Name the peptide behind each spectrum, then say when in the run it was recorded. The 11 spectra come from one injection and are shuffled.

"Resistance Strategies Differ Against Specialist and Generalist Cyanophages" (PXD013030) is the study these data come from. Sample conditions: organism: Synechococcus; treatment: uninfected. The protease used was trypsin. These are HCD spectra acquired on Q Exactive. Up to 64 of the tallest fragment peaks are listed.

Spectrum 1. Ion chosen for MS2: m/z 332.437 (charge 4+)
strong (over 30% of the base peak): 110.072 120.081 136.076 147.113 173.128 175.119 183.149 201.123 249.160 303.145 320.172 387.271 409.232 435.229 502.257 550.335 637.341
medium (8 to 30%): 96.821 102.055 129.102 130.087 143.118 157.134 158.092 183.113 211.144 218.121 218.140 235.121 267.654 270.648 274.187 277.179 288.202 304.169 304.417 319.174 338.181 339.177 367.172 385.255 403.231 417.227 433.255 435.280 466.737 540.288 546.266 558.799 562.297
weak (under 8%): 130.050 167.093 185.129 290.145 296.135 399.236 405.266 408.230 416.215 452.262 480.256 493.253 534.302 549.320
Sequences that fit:
1) IPLATGHPHLDR (99%)
Peaks accounted for: 110.072 is imm. H; 158.092 is y1-NH3; 175.119 is y1; 183.149 is a2; 211.144 is b2; 270.648 is y4++; 290.145 is y2; 296.135 is int. TGH; 319.174 is y5++; 367.172 is int. ATGH; 403.231 is y3; 416.215 is y7++; 466.737 is y8++; 493.253 is y9-H2O++; 502.257 is y9++; 540.288 is y4; 558.799 is y10++; 637.341 is y5
Eluted at 72.5 min

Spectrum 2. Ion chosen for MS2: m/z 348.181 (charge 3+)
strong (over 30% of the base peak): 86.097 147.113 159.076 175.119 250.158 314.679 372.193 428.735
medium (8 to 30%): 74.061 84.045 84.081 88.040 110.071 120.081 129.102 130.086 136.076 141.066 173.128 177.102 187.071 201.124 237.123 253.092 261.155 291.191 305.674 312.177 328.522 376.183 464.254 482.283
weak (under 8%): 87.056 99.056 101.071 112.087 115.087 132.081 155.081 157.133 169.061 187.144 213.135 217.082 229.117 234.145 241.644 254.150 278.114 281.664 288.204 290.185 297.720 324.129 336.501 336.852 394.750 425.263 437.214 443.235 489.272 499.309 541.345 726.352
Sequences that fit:
1) DAIDEPARR (99%)
Peaks accounted for: 84.045 is imm. E-H2O; 86.097 is imm. L/I; 88.040 is a1; 112.087 is imm. R-NH3; 159.076 is a2; 169.061 is b2-H2O; 175.119 is y1; 187.071 is b2; 201.124 is int. ID-CO; 229.117 is int. ID; 241.644 is y4-NH3++; 250.158 is y4++; 305.674 is y5-H2O++; 314.679 is y5++; 372.193 is y6++; 428.735 is y7++; 464.254 is y8++; 482.283 is y4-NH3; 499.309 is y4; 726.352 is y6-NH3
Eluted at 47.8 min

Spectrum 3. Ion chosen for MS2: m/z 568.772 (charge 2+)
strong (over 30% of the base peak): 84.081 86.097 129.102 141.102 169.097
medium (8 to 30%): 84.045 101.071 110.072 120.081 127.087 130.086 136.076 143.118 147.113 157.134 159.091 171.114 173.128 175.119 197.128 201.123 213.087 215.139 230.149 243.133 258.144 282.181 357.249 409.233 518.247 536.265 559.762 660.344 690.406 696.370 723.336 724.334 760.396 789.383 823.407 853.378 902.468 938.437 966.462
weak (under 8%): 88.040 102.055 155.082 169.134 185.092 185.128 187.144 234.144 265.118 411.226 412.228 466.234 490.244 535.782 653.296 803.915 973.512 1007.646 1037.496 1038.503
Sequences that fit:
1) TPDYGIWER (99%)
Peaks accounted for: 84.045 is imm. E-H2O; 86.097 is imm. L/I; 88.040 is imm. D; 102.055 is imm. E; 136.076 is imm. Y; 159.091 is imm. W; 171.114 is a2; 175.119 is y1; 490.244 is y3; 518.247 is y8++; 559.762 is precursor-H2O++; 660.344 is y5; 823.407 is y6; 938.437 is y7
Eluted at 131.3 min

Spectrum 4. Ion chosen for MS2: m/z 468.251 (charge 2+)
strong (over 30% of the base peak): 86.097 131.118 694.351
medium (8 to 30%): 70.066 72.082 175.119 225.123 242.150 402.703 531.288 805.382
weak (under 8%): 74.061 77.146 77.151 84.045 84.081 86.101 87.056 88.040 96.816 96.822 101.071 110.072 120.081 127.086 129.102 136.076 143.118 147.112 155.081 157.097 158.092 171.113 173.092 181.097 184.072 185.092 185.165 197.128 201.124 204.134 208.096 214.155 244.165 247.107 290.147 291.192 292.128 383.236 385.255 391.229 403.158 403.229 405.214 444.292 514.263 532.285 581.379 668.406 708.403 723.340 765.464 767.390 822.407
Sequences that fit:
1) LQYQIDR (99%)
Peaks accounted for: 84.045 is imm. Q-NH3; 86.097 is imm. L/I; 88.040 is imm. D; 101.071 is imm. Q; 136.076 is imm. Y; 158.092 is y1-NH3; 175.119 is y1; 214.155 is a2; 225.123 is b2-NH3; 242.150 is b2; 290.147 is y2; 292.128 is int. QY; 402.703 is y6-H2O++; 403.229 is y3; 405.214 is b3; 514.263 is y4-NH3; 531.288 is y4; 694.351 is y5; 805.382 is y6-NH3; 822.407 is y6
Eluted at 81.4 min

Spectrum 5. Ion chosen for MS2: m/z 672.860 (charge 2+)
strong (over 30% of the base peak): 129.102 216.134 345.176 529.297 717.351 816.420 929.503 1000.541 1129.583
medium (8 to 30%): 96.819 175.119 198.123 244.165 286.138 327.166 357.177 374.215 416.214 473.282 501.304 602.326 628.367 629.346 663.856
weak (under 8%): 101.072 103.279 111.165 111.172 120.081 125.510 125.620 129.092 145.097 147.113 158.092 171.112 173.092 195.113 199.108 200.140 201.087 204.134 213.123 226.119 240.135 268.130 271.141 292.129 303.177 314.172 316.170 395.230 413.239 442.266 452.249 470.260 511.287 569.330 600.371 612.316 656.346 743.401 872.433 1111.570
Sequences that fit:
1) SKEALVDEVAQR (99%)
Peaks accounted for: 101.072 is imm. Q; 158.092 is y1-NH3; 171.112 is int. VA; 173.092 is int. EA-CO; 175.119 is y1; 198.123 is b2-H2O; 199.108 is b2-NH3; 201.087 is int. EA; 216.134 is b2; 303.177 is y2; 314.172 is int. EAL; 327.166 is b3-H2O; 345.176 is b3; 374.215 is y3; 413.239 is int. EALV; 416.214 is b4; 442.266 is int. KEAL; 473.282 is y4; 501.304 is a5; 511.287 is b5-H2O; 529.297 is b5; 600.371 is a6; 602.326 is y5; 628.367 is b6; 629.346 is y11++; 663.856 is precursor-H2O++; 717.351 is y6; 816.420 is y7; 872.433 is b8; 929.503 is y8; 1000.541 is y9; 1111.570 is y10-H2O; 1129.583 is y10
Eluted at 88.8 min

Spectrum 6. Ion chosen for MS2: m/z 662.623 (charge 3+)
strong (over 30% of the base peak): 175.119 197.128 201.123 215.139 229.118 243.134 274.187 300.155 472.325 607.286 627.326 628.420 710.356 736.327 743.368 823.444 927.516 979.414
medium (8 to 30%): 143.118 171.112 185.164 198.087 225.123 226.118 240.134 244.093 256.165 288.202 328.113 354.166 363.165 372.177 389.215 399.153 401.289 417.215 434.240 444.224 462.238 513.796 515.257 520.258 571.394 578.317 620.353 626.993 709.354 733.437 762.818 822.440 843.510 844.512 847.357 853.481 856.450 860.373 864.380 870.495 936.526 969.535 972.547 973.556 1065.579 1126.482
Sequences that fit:
1) VGSAFPDDAFDQESMDVR (99%)
Peaks accounted for: 175.119 is y1; 226.118 is b3-H2O; 274.187 is y2; 328.113 is int. PDD; 363.165 is int. GSAF; 389.215 is y3; 399.153 is int. PDDA; 434.240 is a5; 444.224 is b5-H2O; 462.238 is b5; 520.258 is y4; 607.286 is y5; 736.327 is y6; 762.818 is y13++; 847.357 is y7-NH3; 860.373 is b9; 864.380 is y7; 979.414 is y8; 1126.482 is y9
Another precursor seems to contribute: GIEVGHIFQLGR, charge 2, m/z 663.37; its peaks: 171.112 is b2; 300.155 is b3; 620.353 is y5; 733.437 is y6; 870.495 is y7; 927.516 is y8
Eluted at 160.2 min

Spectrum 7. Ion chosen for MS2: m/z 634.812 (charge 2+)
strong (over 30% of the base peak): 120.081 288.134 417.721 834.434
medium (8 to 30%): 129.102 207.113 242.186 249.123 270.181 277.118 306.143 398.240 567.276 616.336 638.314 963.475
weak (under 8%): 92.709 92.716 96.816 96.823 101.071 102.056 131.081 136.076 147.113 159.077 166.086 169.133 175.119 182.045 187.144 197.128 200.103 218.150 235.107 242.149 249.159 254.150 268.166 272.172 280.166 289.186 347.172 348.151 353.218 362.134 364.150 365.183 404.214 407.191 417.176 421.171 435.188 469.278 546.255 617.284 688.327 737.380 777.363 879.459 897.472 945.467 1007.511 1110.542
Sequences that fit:
1) ASFEPVAYDAAK (99%)
Peaks accounted for: 102.056 is imm. E; 120.081 is imm. F; 129.102 is y1-H2O; 131.081 is a2; 136.076 is imm. Y; 147.113 is y1; 159.077 is b2; 169.133 is int. PV-CO; 197.128 is int. PV; 207.113 is int. SF-CO; 218.150 is y2; 235.107 is int. SF; 249.123 is int. FE-CO; 268.166 is int. PVA; 277.118 is int. FE; 288.134 is b3-H2O; 289.186 is y3; 306.143 is b3; 364.150 is int. SFE; 404.214 is y4; 407.191 is a4; 417.176 is b4-H2O; 417.721 is y8++; 421.171 is int. AYDA; 435.188 is b4; 546.255 is int. PVAYD; 567.276 is y5; 638.314 is y6; 737.380 is y7; 834.434 is y8; 945.467 is y9-H2O; 963.475 is y9; 1110.542 is y10
Eluted at 108.1 min

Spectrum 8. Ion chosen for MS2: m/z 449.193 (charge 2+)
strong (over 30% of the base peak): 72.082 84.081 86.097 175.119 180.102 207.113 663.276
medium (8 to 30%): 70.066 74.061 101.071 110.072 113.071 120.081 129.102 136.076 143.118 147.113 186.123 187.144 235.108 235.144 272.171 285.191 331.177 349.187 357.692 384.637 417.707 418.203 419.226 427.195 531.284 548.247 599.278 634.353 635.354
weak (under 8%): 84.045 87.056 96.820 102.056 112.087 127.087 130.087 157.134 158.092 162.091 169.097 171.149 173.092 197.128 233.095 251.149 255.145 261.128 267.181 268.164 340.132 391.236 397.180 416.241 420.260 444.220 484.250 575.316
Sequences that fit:
1) SFDEM[Oxidation]PR (98%)
Peaks accounted for: 70.066 is imm. P; 84.045 is imm. E-H2O; 102.056 is imm. E; 112.087 is imm. R-NH3; 120.081 is imm. F; 158.092 is y1-NH3; 175.119 is y1; 207.113 is a2; 235.108 is b2; 255.145 is y2-NH3; 272.171 is y2; 484.250 is y4-CH4SO; 548.247 is y4; 599.278 is y5-CH4SO; 663.276 is y5
Eluted at 52.9 min

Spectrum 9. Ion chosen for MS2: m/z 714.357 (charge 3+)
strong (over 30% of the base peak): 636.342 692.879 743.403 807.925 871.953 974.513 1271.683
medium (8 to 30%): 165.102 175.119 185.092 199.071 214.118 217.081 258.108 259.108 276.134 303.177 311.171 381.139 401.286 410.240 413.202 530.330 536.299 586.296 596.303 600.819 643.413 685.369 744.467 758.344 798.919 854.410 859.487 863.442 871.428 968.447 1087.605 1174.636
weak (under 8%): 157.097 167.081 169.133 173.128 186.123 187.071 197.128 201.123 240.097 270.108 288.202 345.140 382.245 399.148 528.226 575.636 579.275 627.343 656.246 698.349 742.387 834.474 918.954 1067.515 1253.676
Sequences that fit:
1) [Gln->pyro-Glu]-QASEQETLAELRQELEQR (99%)
Peaks accounted for: 175.119 is y1; 199.071 is int. SE-H2O; 217.081 is int. SE; 240.097 is int. EQ-H2O; 258.108 is int. EQ; 270.108 is b3; 303.177 is y2; 345.140 is int. SEQ; 381.139 is b4-H2O; 399.148 is b4; 536.299 is y8++; 600.819 is y9++; 636.342 is y10++; 656.246 is b6; 692.879 is y11++; 743.403 is y12++; 798.919 is y13-H2O++; 807.925 is y13++; 863.442 is y14-NH3++; 871.953 is y14++
Another precursor seems to contribute: FQPVNVGEPSIDDTIEILR, charge 3, m/z 714.71; its peaks: 276.134 is b2; 288.202 is y2; 401.286 is y3; 530.330 is y4; 586.296 is b5; 643.413 is y5; 685.369 is b6; 742.387 is b7; 859.487 is y7; 871.428 is b8; 974.513 is y8; 1174.636 is y10; 1271.683 is y11
Eluted at 205.6 min

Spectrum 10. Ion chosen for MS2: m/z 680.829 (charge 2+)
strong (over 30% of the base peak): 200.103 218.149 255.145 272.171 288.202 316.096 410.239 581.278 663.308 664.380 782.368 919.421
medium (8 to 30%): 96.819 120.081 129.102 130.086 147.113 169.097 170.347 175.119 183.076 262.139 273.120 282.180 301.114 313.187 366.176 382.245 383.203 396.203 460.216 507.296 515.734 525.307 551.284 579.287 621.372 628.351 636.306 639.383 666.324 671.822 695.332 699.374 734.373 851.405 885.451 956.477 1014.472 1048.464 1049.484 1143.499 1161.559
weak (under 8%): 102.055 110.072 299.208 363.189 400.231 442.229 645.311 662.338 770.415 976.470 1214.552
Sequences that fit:
1) AQLEHSGSGFEAK (99%)
Peaks accounted for: 102.055 is imm. E; 110.072 is imm. H; 120.081 is imm. F; 129.102 is y1-H2O; 130.086 is y1-NH3; 147.113 is y1; 183.076 is b2-NH3; 200.103 is b2; 218.149 is y2; 313.187 is b3; 442.229 is b4; 460.216 is y9++; 515.734 is y10-H2O++; 551.284 is y5; 579.287 is b5; 581.278 is y11++; 636.306 is y12-H2O++; 645.311 is y12++; 666.324 is b6; 671.822 is precursor-H2O++; 695.332 is y7; 782.368 is y8; 919.421 is y9; 1014.472 is b10; 1048.464 is y10; 1143.499 is b11; 1161.559 is y11; 1214.552 is b12
Eluted at 56.5 min

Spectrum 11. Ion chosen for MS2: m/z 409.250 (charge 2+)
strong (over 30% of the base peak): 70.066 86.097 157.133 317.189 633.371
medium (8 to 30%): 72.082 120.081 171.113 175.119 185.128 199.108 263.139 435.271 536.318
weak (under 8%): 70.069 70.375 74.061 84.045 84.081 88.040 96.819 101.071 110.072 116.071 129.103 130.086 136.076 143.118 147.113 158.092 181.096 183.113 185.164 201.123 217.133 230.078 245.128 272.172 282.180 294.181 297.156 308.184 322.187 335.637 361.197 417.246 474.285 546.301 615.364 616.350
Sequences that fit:
1) ALPTLFR (98%)
Peaks accounted for: 70.066 is imm. P; 74.061 is imm. T; 86.097 is imm. L/I; 120.081 is imm. F; 157.133 is a2; 158.092 is y1-NH3; 171.113 is int. PT-CO; 175.119 is y1; 181.096 is int. PT-H2O; 185.128 is b2; 199.108 is int. PT; 282.180 is b3; 308.184 is y5-H2O++; 317.189 is y5++; 322.187 is y2; 435.271 is y3; 536.318 is y4; 615.364 is y5-H2O; 616.350 is y5-NH3; 633.371 is y5
Eluted at 140.5 min